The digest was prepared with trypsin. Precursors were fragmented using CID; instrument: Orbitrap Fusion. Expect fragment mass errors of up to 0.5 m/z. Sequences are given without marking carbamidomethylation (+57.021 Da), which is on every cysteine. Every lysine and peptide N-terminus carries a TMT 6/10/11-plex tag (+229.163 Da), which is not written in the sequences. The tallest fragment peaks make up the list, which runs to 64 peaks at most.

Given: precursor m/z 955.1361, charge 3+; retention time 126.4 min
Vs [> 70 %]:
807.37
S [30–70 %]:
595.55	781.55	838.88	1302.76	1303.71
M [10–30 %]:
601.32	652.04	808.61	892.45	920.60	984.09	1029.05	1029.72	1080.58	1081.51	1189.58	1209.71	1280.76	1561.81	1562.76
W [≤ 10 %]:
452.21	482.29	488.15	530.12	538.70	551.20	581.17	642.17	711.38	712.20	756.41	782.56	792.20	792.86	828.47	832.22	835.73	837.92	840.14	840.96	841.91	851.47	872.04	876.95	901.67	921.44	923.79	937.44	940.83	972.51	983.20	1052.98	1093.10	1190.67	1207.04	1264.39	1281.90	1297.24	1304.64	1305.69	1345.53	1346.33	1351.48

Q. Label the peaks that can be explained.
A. y3+ +NYR = 452.21, y4+ +E = 581.17, y6+ +PE = 807.37, y7+ +L = 920.60, y8+ +C = 1080.58, y9+ +E = 1209.71, y10+ +A = 1280.76, y13+ +PLA = 1561.81, y13++ = 781.55, y14++ +L = 837.92, b4+ = 601.32, b9+ = 1189.58, b9++ = 595.55, b10+ +L = 1302.76, b10++ = 652.04, b13++ +PLA = 792.86, b15++ +AE = 892.45, b16++ +C = 972.51, b17++ +L = 1029.05, b22++ = 1345.53, y7+ M+1 = 921.44, b9+ M+1 = 1190.67, y10+ M+1 = 1281.90, b10+ M+1 = 1303.71, y13+ M+1 = 1562.76

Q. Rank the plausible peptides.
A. NSGISCNNLLPLAAECLPEENYR (prob. 0.99)